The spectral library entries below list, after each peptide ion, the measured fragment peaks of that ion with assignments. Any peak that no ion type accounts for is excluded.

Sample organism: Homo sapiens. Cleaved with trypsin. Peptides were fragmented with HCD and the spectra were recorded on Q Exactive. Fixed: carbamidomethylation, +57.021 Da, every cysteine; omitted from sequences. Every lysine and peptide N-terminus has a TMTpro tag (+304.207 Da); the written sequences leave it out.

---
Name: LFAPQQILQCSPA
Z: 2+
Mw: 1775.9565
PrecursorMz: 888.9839
mz_array: [101.071,120.081,157.097,185.092,187.108,199.180,214.155,220.075,226.118,227.175,242.150,248.070,257.123,274.139,289.096,305.214,354.177,376.128,390.303,402.180,418.298,425.215,467.261,537.372,565.366,580.344,608.408,636.403,833.518,861.514,961.577,989.573,1074.665,1102.658,1215.742]
intensity_array: [8.47,4.09,3.86,4.93,56.79,1.65,2.51,2.74,20.76,1.79,8.55,1.73,1.76,8.00,4.50,4.96,27.91,2.34,6.55,1.74,22.90,2.19,4.32,3.18,31.20,2.10,5.66,100.00,2.69,16.70,3.09,18.07,1.84,6.67,2.60]
assignment: ["immonium Q","immonium F","int SP-CO","int SP","y2","int IL-CO","int QI-CO","int CS-CO","int PQ","int IL","int QI","int CS","int QQ","y3","int QC","tag ion","int PQQ","int QCS","a1","int LQC","b1","int APQQ","int PQQI","a2","b2","int PQQIL","a3","b3","a5","b5","a6","b6","a7","b7","b8"]
Certainty: almost certain

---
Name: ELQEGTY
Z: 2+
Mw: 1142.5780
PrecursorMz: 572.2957
mz_array: [101.071,102.055,136.076,141.066,159.076,169.061,182.081,187.071,240.098,242.149,258.108,265.118,283.128,305.214,322.139,406.262,434.257,519.346,529.330,547.340,647.404,675.399,776.447,787.413,804.441,844.435,861.462,944.503]
intensity_array: [16.08,17.54,42.63,3.60,12.82,5.45,45.43,5.08,1.59,3.05,2.46,7.24,12.84,7.83,18.69,12.28,100.00,12.10,6.26,68.41,11.55,44.41,5.69,2.75,13.65,2.52,10.52,1.75]
assignment: ["immonium Q","immonium E","immonium Y","int GT-H2O","int GT","int EG-H2O","y1","int EG","int QE-H2O","int LQ","int QE","y2-H2O","y2","tag ion","y3-H2O","a1","b1","a2","b2-H2O","b2","a3","b3","a4","b4-NH3","b4","b5-NH3","b5","b6-H2O"]
Certainty: almost certain